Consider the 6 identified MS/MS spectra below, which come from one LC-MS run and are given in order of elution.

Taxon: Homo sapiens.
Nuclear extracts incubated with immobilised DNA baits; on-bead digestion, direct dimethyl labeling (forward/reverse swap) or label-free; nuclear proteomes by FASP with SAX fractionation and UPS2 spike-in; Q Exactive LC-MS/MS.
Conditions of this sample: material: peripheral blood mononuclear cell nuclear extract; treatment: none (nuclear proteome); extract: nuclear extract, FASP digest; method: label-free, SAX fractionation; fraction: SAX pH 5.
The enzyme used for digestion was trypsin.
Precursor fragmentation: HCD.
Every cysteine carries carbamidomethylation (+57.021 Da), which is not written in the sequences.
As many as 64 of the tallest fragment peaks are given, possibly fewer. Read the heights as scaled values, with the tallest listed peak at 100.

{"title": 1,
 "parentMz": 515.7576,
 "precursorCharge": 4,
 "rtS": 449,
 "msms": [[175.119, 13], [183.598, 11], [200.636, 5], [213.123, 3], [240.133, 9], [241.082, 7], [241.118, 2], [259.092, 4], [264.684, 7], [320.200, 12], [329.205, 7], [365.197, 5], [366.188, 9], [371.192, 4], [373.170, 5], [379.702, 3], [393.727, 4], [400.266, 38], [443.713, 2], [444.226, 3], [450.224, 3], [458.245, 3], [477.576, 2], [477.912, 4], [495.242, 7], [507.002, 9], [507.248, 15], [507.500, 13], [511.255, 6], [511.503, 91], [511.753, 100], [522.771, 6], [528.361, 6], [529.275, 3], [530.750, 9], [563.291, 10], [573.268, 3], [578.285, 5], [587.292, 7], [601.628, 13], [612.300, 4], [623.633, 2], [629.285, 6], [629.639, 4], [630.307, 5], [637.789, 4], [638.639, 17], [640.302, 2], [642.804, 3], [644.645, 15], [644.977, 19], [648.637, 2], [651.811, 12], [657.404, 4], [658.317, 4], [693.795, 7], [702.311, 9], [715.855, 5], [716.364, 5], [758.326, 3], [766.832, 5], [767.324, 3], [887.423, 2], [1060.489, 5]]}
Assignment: KEDKEKEEEEEEKPKR - very strong
Matched peaks:
175.119	y(1)
400.266	y(3)
200.636	y(3)²⁺
528.361	y(4)
264.684	y(4)²⁺
657.404	y(5)
329.205	y(5)²⁺
393.727	y(6)²⁺
458.245	y(7)²⁺
522.771	y(8)²⁺
587.292	y(9)²⁺
651.811	y(10)²⁺
715.855	y(11)²⁺
477.576	y(11)³⁺
563.291	y(13)³⁺
601.628	y(14)³⁺
644.645	y(15)³⁺
373.170	b(3)
630.307	b(5)
379.702	b(6)²⁺
444.226	b(7)²⁺
573.268	b(9)²⁺
637.789	b(10)²⁺
702.311	b(11)²⁺
766.832	b(12)²⁺
320.200	y(5)-H2O²⁺
578.285	y(9)-H2O²⁺
642.804	y(10)-H2O²⁺
240.133	b(2)-H2O
241.118	b(2)-NH3
612.300	b(5)-H2O
371.192	b(6)-NH3²⁺
693.795	b(11)-NH3²⁺
758.326	b(12)-NH3²⁺
511.255	parent-H2O⁴⁺
511.503	parent-NH3⁴⁺
241.082	int. EE-H2O
259.092	int. EE
511.753	parent-NH3⁴⁺ iso1
644.977	y(15)³⁺ iso1
716.364	y(11)²⁺ iso1

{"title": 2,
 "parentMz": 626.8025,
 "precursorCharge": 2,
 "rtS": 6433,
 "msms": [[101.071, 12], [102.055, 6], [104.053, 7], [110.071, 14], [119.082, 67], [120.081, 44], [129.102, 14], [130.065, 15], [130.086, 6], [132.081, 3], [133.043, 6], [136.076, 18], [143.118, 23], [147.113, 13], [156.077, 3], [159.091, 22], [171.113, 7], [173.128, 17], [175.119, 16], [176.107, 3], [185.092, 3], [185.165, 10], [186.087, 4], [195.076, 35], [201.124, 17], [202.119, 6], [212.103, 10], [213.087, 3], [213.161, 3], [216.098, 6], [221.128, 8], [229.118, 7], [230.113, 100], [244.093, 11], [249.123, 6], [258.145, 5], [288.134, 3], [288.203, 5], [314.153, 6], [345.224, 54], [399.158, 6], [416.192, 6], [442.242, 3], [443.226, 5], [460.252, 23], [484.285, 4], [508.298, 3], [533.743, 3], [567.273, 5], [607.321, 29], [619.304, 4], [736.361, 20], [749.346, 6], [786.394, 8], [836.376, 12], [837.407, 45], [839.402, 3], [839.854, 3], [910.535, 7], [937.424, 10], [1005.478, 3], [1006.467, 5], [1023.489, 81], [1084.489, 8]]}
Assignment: TQWTEFN[+0.9840]GIR - very strong
Matched peaks:
175.119	y(1)
288.203	y(2)
345.224	y(3)
460.252	y(4)
607.321	y(5)
736.361	y(6)
837.407	y(7)
1023.489	y(8)
230.113	b(2)
416.192	b(3)
442.242	y(4)-H2O
443.226	y(4)-NH3
1005.478	y(8)-H2O
1006.467	y(8)-NH3
567.273	y(9)-H2O²⁺
212.103	b(2)-H2O
213.087	b(2)-NH3
202.119	a(2)
143.118	int. GI-CO
171.113	int. GI
288.134	int. WT
101.071	imm Q
102.055	imm E
120.081	imm F
159.091	imm W

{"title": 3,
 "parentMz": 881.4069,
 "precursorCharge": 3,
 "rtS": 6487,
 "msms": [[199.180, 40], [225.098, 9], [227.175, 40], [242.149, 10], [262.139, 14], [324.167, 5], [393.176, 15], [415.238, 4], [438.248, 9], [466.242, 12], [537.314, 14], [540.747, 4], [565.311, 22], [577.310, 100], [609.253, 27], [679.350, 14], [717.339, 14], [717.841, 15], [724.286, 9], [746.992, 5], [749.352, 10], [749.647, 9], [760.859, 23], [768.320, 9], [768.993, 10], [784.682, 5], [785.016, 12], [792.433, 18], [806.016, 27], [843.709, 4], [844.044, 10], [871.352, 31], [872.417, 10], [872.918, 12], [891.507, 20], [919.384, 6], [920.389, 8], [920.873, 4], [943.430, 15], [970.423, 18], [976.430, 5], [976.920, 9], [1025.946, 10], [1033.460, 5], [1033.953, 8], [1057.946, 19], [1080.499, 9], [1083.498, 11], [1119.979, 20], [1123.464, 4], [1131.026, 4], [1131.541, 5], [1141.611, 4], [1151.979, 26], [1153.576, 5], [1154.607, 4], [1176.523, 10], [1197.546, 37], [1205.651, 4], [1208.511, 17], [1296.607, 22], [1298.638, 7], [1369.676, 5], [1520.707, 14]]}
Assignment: ILIGMYNCAHEM[+15.9949]LHGHGDPSFAR - strong
Matched peaks:
577.310	y(5)
749.352	y(7)
943.430	y(9)
1080.499	y(10)
540.747	y(10)²⁺
919.384	y(16)²⁺
976.430	y(17)²⁺
1057.946	y(18)²⁺
1123.464	y(19)²⁺
1151.979	y(20)²⁺
768.320	y(20)³⁺
1208.511	y(21)²⁺
806.016	y(21)³⁺
843.709	y(22)³⁺
227.175	b(2)
1033.460	b(18)²⁺
1025.946	y(18)-CH4SO²⁺
1119.979	y(20)-CH4SO²⁺
1176.523	y(21)-CH4SO²⁺
199.180	a(2)
415.238	int. LIGM
844.044	y(22)³⁺ iso1
1033.953	b(18)²⁺ iso1
Likely also present: LQSHVNIVFDSEMDK (2+, m/z 881.43): b(2) 242.149, y(2) 262.139, y(3) 393.176, b(4) 466.242, b(5) 565.311, y(5) 609.253, b(6) 679.350, b(7) 792.433, y(7) 871.352, b(8) 891.507, y(9) 1083.498, y(10) 1197.546, y(11) 1296.607, b(12) 1369.676, y(13) 1520.707

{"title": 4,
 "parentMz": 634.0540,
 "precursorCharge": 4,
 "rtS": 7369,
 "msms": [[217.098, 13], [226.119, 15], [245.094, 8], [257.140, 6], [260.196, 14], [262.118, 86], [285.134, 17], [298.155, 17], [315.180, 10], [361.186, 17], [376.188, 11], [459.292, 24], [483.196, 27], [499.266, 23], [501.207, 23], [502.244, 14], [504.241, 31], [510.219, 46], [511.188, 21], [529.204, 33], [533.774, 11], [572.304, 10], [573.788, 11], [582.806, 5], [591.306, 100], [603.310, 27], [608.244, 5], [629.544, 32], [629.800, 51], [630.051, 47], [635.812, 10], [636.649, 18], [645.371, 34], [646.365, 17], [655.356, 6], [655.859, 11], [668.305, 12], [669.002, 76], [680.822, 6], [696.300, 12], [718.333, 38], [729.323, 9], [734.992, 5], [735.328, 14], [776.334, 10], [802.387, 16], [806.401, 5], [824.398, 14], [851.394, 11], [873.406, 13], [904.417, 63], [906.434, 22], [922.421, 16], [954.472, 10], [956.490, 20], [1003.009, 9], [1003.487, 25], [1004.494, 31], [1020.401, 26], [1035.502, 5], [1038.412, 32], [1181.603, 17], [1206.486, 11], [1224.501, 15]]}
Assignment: EDFHPPAEDWKPQSSHWGAALK - strong
Matched peaks:
260.196	y(2)
459.292	y(5)
645.371	y(6)
956.490	y(9)
1181.603	y(11)
591.306	y(11)²⁺
655.356	y(12)²⁺
499.266	y(13)³⁺
954.472	y(17)²⁺
636.649	y(17)³⁺
669.002	y(18)³⁺
529.204	b(4)
1038.412	b(9)
1224.501	b(10)
734.992	b(19)³⁺
533.774	y(10)-H2O²⁺
511.188	b(4)-H2O
608.244	b(5)-H2O
776.334	b(7)-H2O
1020.401	b(9)-H2O
1206.486	b(10)-H2O
501.207	a(4)
629.544	parent-H2O⁴⁺
629.800	parent-NH3⁴⁺
226.119	int. PQ
257.140	int. FH-CO
285.134	int. FH
315.180	int. WK
510.219	int. PPAED
696.300	int. PPAEDW
630.051	parent-NH3⁴⁺ iso1

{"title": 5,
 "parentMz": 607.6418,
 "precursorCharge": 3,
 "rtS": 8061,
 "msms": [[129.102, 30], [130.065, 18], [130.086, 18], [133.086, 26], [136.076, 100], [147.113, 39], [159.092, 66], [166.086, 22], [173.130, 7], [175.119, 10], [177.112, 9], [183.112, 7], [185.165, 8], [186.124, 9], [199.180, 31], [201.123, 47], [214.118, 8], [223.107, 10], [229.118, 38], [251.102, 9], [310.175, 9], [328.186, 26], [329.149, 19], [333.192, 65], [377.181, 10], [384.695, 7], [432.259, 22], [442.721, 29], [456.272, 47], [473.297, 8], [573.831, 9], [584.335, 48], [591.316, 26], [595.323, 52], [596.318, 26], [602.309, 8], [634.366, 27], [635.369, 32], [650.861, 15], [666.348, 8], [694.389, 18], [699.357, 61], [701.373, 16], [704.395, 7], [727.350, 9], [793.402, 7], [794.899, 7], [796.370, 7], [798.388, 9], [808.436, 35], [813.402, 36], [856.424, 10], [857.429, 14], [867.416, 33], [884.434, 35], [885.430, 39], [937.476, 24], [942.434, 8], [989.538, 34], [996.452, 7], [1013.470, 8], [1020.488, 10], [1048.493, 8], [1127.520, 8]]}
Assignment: RWLQDNAENVYVWK - very strong
Matched peaks:
147.113	y(1)
333.192	y(2)
432.259	y(3)
595.323	y(4)
694.389	y(5)
808.436	y(6)
937.476	y(7)
456.272	b(3)
584.335	b(4)
699.357	b(5)
813.402	b(6)
884.434	b(7)
442.721	b(7)²⁺
1013.470	b(8)
1127.520	b(9)
129.102	y(1)-H2O
130.086	y(1)-NH3
796.370	b(6)-NH3
867.416	b(7)-NH3
996.452	b(8)-NH3
186.124	int. NV-CO
214.118	int. NV
377.181	int. NVY
136.076	imm Y
159.092	imm W
885.430	b(7) iso1

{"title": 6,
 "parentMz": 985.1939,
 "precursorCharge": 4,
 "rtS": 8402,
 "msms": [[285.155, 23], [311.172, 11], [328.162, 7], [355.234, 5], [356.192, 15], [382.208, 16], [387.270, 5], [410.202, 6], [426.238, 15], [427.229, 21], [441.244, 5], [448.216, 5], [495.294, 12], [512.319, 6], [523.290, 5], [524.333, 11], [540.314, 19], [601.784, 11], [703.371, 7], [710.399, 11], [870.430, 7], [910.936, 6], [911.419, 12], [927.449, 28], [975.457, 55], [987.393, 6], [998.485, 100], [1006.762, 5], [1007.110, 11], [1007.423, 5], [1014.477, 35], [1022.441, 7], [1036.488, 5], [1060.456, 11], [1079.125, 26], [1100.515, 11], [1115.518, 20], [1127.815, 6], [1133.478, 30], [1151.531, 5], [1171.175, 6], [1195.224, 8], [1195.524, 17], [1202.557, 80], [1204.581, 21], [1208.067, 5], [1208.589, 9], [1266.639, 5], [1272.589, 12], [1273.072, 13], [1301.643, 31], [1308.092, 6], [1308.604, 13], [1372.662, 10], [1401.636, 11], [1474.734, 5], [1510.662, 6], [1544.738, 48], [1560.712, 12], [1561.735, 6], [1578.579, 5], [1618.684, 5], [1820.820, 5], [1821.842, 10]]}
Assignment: VGQAALYGCGCWAENTGAHNPYSTAVSTSGCGEHLVR - very strong
Matched peaks:
387.270	y(3)
524.333	y(4)
710.399	y(6)
870.430	y(7)
927.449	y(8)
1014.477	y(9)
1115.518	y(10)
1202.557	y(11)
601.784	y(11)²⁺
1301.643	y(12)
1372.662	y(13)
910.936	y(17)²⁺
1036.488	y(19)²⁺
1100.515	y(21)²⁺
1208.067	y(23)²⁺
1272.589	y(24)²⁺
1308.092	y(25)²⁺
1006.762	y(28)³⁺
1079.125	y(30)³⁺
1133.478	y(31)³⁺
1171.175	y(32)³⁺
285.155	b(3)
356.192	b(4)
427.229	b(5)
540.314	b(6)
703.371	b(7)
410.202	b(5)-NH3
523.290	b(6)-NH3
512.319	a(6)
328.162	int. GQAA
1308.604	y(25)²⁺ iso1